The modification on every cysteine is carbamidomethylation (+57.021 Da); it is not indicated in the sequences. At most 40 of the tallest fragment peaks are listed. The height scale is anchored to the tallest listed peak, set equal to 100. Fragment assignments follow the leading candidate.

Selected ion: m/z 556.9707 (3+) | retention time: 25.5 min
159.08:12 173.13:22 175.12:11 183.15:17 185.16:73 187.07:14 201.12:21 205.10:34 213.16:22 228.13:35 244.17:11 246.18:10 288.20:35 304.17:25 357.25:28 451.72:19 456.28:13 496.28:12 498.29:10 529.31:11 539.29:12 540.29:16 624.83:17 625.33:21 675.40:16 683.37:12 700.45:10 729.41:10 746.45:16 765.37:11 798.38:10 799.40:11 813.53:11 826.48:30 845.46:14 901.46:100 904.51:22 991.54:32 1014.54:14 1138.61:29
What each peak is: 246.18 [y2 +VK], 173.13 [y3^2 +V], 675.40 [y6 +SDK], 904.51 [y9 +GTA], 991.54 [y10 +S], 496.28 [y10^2], 1138.61 [y11 +F], 683.37 [y13^2 +VQ], 205.10 [b2 +FG], 304.17 [b3 +V], 729.41 [y7-NH3], 624.83 [y12-H2O^2], 625.33 [y12-NH3^2]
Interpretation: FGVVQFSGTASDKVVK
Chance of being right: 99%
Elemental formula: C76H121N19O23; Calculated monoisotopic mass: 1667.8883 Da; Precursor error: +1.2 ppm; Explained intensity: 31%; Observed mass: 1667.890 Da

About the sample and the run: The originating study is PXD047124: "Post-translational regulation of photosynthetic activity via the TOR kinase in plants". Sample: Nicotiana benthamiana. Sample conditions: material: leaf; treatment: biotin labelling; extract: streptavidin enrichment of biotinylated proteins. Protease for the digest: trypsin. For these measurements the instrument was Q Exactive and fragmentation was done by HCD.